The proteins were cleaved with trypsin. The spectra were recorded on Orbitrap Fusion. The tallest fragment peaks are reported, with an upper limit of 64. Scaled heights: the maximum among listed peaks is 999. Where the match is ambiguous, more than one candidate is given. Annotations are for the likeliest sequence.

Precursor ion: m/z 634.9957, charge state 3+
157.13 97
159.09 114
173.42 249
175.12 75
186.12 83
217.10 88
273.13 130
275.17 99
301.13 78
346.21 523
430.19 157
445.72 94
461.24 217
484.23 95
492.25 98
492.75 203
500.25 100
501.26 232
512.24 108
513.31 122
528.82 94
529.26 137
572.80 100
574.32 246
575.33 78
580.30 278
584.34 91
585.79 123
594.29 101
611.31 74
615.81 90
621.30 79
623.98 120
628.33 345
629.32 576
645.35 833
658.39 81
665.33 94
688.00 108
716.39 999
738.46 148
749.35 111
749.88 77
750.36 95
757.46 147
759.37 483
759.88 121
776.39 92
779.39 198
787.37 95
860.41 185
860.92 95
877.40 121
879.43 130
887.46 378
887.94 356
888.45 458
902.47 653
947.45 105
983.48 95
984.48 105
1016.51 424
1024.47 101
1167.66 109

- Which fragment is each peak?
  159.09 Imm-W; 186.12 b2; 273.13 int NW-CO; 275.17 y3; 301.13 int NW; 346.21 y4; 430.19 b4; 461.24 y5; 492.25 b9-H2O++; 492.75 b9-NH3++; 500.25 y10-NH3++; 501.26 b9++; 529.26 b5; 572.80 y11++; 574.32 y6; 585.79 b10-NH3++; 594.29 b10++; 611.31 b6-NH3; 621.30 b11-NH3++; 628.33 b6; 629.32 precursor-NH3+++; 645.35 y7; 665.33 b12++; 716.39 y8; 759.37 b7; 779.39 b14++; 879.43 y17-NH3++; 887.46 b8; 887.94 y17++; 888.45 y17++ isotope; 902.47 y9; 984.48 b9-NH3; 1016.51 y10

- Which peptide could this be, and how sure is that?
  KGEDVVMKNWAAIDAGAK
Estimated confidence: firm

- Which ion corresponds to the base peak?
  m/z 716.39 represents y8, namely the last 8 residues (AAIDAGAK), charge 1+.

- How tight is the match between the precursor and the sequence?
  m/z (calc) = 634.9963; error = -0.9 ppm.

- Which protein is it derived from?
  Pyruvate:ferredoxin oxidoreductase (nifJ, A0A3E2VL12, Enterocloster citroniae), residues 590 to 607; the same sequence is also encoded elsewhere (other genes: 1).